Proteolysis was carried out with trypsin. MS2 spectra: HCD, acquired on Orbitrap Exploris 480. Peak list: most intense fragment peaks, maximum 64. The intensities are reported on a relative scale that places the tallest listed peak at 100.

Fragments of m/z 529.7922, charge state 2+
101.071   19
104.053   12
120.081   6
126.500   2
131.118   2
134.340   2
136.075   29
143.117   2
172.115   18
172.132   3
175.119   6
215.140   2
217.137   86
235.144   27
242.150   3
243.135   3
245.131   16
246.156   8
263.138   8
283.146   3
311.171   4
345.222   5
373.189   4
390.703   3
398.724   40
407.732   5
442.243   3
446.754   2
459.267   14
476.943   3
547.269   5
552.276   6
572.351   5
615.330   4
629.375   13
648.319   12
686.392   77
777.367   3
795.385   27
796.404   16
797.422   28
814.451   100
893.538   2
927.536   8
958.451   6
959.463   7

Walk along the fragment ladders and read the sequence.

Precursor record: m/z 529.7922 | charge 2+ | neutral mass 1057.570 Da.

With water plus a proton (19.018) as the starting point, the y ladder from the C-terminus reads:
y1 175.119: +156.101 = R
y2 246.156: +71.037 = A
y3 345.222: +99.066 = V
y4 459.267: +114.045 = N
y5 572.351: +113.084 = L/I
y6 629.375: +57.024 = G
y7 686.392: +57.017 = G
y8 814.451: +128.059 = Q
y9 927.536: +113.085 = L/I
MH+ exceeds the last y ion by 131.04, corresponding to M

b ions: N-terminus first, starting mass one proton (1.007):
b2 245.131: +244.124 = a gap that may be F + P, or L/I + M (this step gives no order)
b3 373.189: +128.058 = Q

So the match is MIQGGLNVAR, and its mass works out to 1057.570 Da. Caveat: nothing in these steps tells L from I.

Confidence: near certain
Peak assignments:
- 175.119: y1
- 246.156: y2
- 345.222: y3
- 459.267: y4
- 572.351: y5
- 629.375: y6
- 686.392: y7
- 814.451: y8
- 407.732: y8++
- 927.536: y9
- 245.131: b2
- 373.189: b3
- 442.243: y4-NH3
- 797.422: y8-NH3
- 796.404: b8-NH3
- 217.137: a2
- 242.150: int. IQ
- 101.071: Imm-Q
- 104.053: Imm-M